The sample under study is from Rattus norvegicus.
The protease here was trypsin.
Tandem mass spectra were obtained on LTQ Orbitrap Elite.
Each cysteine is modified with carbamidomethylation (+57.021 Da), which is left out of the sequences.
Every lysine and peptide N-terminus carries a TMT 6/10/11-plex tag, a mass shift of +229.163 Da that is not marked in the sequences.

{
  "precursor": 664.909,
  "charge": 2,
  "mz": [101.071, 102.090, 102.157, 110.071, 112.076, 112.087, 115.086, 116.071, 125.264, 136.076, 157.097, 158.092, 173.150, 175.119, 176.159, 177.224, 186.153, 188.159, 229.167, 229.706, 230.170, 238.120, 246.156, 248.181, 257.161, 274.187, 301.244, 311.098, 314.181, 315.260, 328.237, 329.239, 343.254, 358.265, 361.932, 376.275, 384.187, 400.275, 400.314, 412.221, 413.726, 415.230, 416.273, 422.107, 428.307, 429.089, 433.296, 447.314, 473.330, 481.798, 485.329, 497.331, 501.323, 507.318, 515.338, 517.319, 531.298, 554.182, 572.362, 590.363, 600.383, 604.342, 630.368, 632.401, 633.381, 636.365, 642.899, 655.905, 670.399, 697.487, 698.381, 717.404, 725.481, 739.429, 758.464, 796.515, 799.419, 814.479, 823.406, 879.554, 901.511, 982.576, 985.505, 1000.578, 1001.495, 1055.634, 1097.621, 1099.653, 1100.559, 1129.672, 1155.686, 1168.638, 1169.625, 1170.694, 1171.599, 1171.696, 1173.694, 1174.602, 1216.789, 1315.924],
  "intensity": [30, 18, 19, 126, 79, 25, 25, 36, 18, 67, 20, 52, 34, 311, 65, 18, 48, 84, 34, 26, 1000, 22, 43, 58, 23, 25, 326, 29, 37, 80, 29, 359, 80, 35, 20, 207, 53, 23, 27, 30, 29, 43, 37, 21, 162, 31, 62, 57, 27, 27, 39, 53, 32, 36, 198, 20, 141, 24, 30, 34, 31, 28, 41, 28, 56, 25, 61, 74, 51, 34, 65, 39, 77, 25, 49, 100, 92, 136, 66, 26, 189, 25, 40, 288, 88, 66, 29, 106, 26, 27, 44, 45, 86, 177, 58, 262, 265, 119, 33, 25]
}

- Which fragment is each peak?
  112.09	imm R-NH3
158.09	y1-NH3
175.12	y1
230.17	intact tag
257.16	y2-NH3
274.19	y2
301.24	a1
314.18	y3-NH3
329.24	b1
400.31	a2
415.23	y4-NH3
428.31	b2
497.33	b3-H2O
515.34	b3
604.34	y6
655.91	precursor-H2O²⁺
697.49	a5
725.48	b5
796.52	b6
814.48	y8
879.55	b7-H2O
901.51	y9
982.58	y10-H2O
1000.58	y10
1055.63	b9

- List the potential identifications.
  {"VVSPIATTGVR": "99%"}

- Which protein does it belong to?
  Regulated endocrine-specific protein 18 (Resp18, P47940), residues 105 to 115.